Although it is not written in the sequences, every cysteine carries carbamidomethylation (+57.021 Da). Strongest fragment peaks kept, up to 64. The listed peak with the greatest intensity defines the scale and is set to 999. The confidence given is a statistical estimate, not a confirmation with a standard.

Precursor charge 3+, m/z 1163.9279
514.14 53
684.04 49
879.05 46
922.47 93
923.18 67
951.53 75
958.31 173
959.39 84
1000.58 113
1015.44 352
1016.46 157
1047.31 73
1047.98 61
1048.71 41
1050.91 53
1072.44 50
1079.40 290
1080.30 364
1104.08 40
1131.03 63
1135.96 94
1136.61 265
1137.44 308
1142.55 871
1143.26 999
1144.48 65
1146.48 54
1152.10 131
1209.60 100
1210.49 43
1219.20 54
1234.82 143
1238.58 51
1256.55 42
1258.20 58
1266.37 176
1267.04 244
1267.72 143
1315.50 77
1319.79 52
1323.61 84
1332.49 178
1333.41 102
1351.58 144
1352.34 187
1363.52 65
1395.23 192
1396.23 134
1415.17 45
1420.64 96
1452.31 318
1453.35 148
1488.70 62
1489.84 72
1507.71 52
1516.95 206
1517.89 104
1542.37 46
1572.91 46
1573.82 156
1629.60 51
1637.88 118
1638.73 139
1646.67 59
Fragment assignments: {"514.14": "y5", "1015.44": "y10", "1143.26": "y11", "1256.55": "y12", "879.05": "y18^2", "922.47": "y19^2", "1000.58": "y21^2", "1050.91": "y22^2", "1079.40": "y23^2", "1135.96": "y24^2", "1209.60": "y25^2", "1323.61": "y27^2", "1351.58": "y28^2", "1395.23": "y29^2", "1452.31": "y30^2", "1516.95": "y31^2", "1637.88": "y33^2", "1072.44": "b10", "1332.49": "b12", "1646.67": "b16", "1415.17": "b29^2", "1488.70": "b30^2", "1507.71": "y31-18^2", "958.31": "y9 or b9", "1266.37": "y26^2 or b26^2", "1016.46": "y10 isotope", "1333.41": "b12 isotope"}
Interpretation: SKELENSGINFIGTGVSGGEEGALKGPSIM[Oxidation]PGGQR (confident, 99%)
Mods: oxidation on M30
Mass error: +11.8 ppm
Explained intensity: 48%
Bond coverage: 18 of 34
Protein: 6-phosphogluconate dehydrogenase, decarboxylating (C8U37_10721, A0A2T5ILF1)
Protein positions: 112-146
Taxon: Trichococcus patagoniensis
Precursor neutral mass: 3488.762 Da
Order taken from the database: S1-K2, E3-L4, I9-N10, G15-V16, G18-A23, G26-I29, P31-R35

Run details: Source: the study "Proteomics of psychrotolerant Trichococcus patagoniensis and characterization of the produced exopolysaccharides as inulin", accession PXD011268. Species of origin: Trichococcus patagoniensis. Experimental condition: strain: DSM 18806T; material: cells; treatment: growth at 0 °C; extract: French press lysate, in-gel tryptic digest; fraction: gel slice c. Proteins were cut into peptides with trypsin. Precursors were fragmented using CID; instrument: LTQ Orbitrap. The fragment scans are low resolution (about ±0.5 m/z).